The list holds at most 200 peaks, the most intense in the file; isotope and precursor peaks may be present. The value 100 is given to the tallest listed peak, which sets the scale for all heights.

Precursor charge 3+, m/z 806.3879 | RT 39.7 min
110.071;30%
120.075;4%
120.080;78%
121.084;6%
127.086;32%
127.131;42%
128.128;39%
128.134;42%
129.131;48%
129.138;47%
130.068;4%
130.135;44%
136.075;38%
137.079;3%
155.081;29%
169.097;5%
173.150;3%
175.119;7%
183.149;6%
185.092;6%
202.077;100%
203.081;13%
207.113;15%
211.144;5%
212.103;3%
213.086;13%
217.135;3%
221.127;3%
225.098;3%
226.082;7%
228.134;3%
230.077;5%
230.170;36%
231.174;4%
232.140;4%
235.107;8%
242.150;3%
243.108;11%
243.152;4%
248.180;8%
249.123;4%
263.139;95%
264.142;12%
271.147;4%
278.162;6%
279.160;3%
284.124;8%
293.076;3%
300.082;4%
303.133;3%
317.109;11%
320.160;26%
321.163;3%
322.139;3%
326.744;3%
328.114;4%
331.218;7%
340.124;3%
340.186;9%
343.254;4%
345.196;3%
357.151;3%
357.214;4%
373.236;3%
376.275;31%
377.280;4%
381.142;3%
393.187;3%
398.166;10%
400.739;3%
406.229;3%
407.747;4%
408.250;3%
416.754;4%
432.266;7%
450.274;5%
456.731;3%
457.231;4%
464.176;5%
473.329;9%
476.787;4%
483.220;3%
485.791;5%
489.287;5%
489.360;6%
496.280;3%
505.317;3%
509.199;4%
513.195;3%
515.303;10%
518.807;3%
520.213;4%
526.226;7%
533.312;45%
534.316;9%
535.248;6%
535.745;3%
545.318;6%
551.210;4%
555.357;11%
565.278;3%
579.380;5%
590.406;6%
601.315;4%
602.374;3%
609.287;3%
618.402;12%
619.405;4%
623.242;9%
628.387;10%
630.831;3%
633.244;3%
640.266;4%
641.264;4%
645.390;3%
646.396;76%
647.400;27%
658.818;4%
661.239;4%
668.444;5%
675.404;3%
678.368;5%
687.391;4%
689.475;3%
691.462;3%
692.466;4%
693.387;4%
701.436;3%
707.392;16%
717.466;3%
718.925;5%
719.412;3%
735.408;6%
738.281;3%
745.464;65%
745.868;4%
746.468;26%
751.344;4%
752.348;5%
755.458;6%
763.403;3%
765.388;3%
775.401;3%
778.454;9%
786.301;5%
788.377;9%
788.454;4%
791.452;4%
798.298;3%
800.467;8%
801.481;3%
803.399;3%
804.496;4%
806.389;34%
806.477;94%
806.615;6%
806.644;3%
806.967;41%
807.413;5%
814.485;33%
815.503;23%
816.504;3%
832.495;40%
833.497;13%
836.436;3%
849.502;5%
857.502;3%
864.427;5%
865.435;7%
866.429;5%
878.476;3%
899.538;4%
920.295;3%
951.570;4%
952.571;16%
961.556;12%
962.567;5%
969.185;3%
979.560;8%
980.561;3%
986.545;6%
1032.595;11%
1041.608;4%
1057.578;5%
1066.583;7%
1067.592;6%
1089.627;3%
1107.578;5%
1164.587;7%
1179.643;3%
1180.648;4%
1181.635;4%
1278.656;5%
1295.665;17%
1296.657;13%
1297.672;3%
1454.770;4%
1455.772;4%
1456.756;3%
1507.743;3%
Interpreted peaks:
263.139  y2 +PF
320.160  y3 +G
483.220  y4 +Y
331.218  b1 +(tmt)-T
432.266  b2 +T
533.312  b3 +T
646.396  b4 +I
745.464  b5 +V
832.495  b6 +S
979.560  b7 +F
1180.648  b9 +SN
1295.665  b10 +D
1507.743  b12 +PD
515.303  b3-H2O
628.387  b4-H2O
814.485  b6-H2O
961.556  b7-H2O
505.317  a3
618.402  a4
717.466  a5
804.496  a6
951.570  a7
806.389  precursor+++
127.086  int. GP-CO
155.081  int. GP
185.092  int. DP-CO
207.113  int. SF-CO
213.086  int. DP
230.077  int. ND
235.107  int. SF
243.108  int. NQ
284.124  int. PDA
317.109  int. SND
322.139  int. SFS
328.114  int. DPD
357.151  int. NQN
398.166  int. PDAN
464.176  int. FSND
520.213  int. NQNY
526.226  int. PDANQ
640.266  int. PDANQN
120.080  F immonium
136.075  Y immonium
230.170  whole tag
127.131  tag reporter
128.128  tag reporter
128.134  tag reporter
129.131  tag reporter
129.138  tag reporter
130.135  tag reporter
121.084  F immonium iso1
137.079  Y immonium iso1
231.174  whole tag iso1
264.142  y2 iso1
321.163  y3 iso1
534.316  b3 iso1
619.405  a4 iso1
647.400  b4 iso1
746.468  b5 iso1
833.497  b6 iso1
962.567  b7-H2O iso1
980.561  b7 iso1
1296.657  b10 iso1
Peptide: (tmt)-TTTIVSFSNDPDANQNYGPF [secure]
Modified residues: a TMT 6/10/11-plex tag on the N-terminus
Elemental formula: C104[13C]4H158N25[15N]O37
Monoisotopic mass: 2416.1386 Da
Precursor mass error: +1.4 ppm
Explained intensity: 57%
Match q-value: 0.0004
Precursor neutral mass: 2416.142 Da
Peptide ends: one end was not made by the enzyme
Order not shown by the fragments: S8-N9, P11-D12, A13-N16, P19-F20

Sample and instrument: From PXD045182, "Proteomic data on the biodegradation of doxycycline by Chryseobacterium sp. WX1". Organism of origin: Chryseobacterium sp. P567. Cleaved with trypsin. Acquired on Orbitrap Exploris 480 with HCD.